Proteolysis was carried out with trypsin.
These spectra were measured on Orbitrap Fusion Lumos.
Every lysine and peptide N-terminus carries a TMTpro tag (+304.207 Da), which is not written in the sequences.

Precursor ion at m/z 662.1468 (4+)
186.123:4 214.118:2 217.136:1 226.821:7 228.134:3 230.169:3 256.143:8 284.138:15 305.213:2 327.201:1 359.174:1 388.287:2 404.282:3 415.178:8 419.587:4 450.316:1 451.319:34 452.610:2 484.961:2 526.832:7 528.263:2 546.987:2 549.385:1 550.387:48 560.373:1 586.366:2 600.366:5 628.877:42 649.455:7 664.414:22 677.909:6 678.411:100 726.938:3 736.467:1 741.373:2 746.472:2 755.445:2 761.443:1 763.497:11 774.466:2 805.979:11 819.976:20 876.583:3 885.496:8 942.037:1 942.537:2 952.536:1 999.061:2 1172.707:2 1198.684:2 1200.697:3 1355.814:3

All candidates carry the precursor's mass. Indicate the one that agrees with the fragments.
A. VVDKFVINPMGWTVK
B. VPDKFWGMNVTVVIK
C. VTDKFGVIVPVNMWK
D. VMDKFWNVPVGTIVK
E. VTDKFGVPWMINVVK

E
The counts of b and y ions that match are 3 for A, 3 for B, 7 for C, 3 for D and 16 for E.

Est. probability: 0.99
Peaks accounted for: 451.319 -> y1; 550.387 -> y2; 649.455 -> y3; 763.497 -> y4; 876.583 -> y5; 404.282 -> b1; 526.832 -> b4²⁺; 600.366 -> b5²⁺; 628.877 -> b6²⁺; 1355.814 -> b7; 678.411 -> b7²⁺; 726.938 -> b8²⁺; 819.976 -> b9²⁺; 885.496 -> b10²⁺; 942.037 -> b11²⁺; 999.061 -> b12²⁺; 746.472 -> y4-NH3; 186.123 -> int(NV-CO); 214.118 -> int(NV); 228.134 -> int(IN); 256.143 -> int(PW-CO); 284.138 -> int(PW); 327.201 -> int(INV); 359.174 -> int(MIN); 415.178 -> int(PWM); 528.263 -> int(PWMI); 736.467 -> int(KFGV); 741.373 -> int(PWMINV); 305.213 -> cleaved tag; 942.537 -> b11²⁺ 13C